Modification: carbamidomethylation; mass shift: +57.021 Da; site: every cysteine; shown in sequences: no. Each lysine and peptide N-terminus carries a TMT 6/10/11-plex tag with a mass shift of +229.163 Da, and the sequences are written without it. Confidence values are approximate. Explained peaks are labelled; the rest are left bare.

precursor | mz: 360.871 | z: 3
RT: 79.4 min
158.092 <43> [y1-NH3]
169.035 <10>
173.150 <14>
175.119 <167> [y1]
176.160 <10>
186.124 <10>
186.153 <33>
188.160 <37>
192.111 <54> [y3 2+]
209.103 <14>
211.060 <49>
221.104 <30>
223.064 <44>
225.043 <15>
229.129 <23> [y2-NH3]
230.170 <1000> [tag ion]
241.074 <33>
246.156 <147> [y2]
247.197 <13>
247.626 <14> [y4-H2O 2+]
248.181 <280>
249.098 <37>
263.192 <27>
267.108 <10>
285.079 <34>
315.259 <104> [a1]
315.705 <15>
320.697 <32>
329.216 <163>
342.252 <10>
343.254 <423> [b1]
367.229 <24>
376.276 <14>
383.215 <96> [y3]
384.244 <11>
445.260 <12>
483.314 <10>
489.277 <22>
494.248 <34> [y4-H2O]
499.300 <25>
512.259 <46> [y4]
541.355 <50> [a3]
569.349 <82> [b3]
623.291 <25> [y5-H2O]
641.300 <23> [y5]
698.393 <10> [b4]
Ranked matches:
- LPEEHAR (99%)
Modifications: only the fixed ones
Chemical formula: C44[13C]4H78N13[15N]O14
Calculated mass: 1079.5926 Da
Intensity explained: 69%
Backbone bonds with an ion: 6 of 6
Observed mass: 1079.591 Da

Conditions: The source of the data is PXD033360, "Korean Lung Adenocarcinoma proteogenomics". The material is from Homo sapiens. The sample: material: lung tissue; clinical group: never-smoker lung adenocarcinoma without EGFR or ALK alteration; extract: tryptic peptides, high-pH reversed-phase fraction, global proteome; fraction: 23. Protein cleavage by trypsin. For these measurements the instrument was Q Exactive and fragmentation was done by HCD.